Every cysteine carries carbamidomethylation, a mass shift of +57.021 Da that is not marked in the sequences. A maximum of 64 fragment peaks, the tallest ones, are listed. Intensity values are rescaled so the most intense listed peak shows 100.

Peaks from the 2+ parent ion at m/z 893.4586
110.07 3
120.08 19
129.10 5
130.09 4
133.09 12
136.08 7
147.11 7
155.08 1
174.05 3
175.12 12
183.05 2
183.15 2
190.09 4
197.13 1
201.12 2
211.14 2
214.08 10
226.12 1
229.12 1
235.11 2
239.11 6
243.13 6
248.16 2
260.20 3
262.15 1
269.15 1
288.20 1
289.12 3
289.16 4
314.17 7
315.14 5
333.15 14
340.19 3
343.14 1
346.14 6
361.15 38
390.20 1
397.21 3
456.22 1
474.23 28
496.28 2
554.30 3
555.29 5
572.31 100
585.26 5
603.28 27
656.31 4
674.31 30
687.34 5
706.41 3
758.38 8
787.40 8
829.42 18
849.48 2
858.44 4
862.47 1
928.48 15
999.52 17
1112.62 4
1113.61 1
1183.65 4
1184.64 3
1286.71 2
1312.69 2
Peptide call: (fo)-QGFLEALAVAADPSVNR
Confidence: highly likely, 90%
Modifications: formylation on the N-terminus
Monoisotopic mass: 1784.9057 Da
Error: -1.7 ppm
Cleavages seen: 13 of 16
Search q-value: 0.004
Measured neutral mass: 1784.903 Da
Stretches of unproven order: Q1-G2, P13-V15
Annotated peaks:
y1+: 175.12
y2+: 289.16
y5+: 572.31
y6+: 687.34
y7+: 758.38
y8+: 829.42
y9+: 928.48
y10+: 999.52
y12+: 1183.65
y13+: 1312.69
b2+: 214.08
b3+: 361.15
b4+: 474.23
b5+: 603.28
b6+: 674.31
b7+: 787.40
b8+: 858.44
y5-H2O+: 554.30
y5-NH3+: 555.29
b3-H2O+: 343.14
b4-H2O+: 456.22
b5-H2O+: 585.26
b6-H2O+: 656.31
a3+: 333.15
int(LE): 243.13
int(LEA): 314.17
int(FLE): 390.20
F immonium: 120.08

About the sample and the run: Organisms in this study: Spodoptera frugiperda and Trichoplusia ni. Recorded for this sample: strain: Sf21; material: cells; extract: tryptic peptides, high pH reversed-phase prefractionated; method: MaxQuant Andromeda peak list, HCD FTMS. enzyme=trypsin. Peaks come from MaxQuant's processed lists, in which most multiply charged fragments are given as 1+.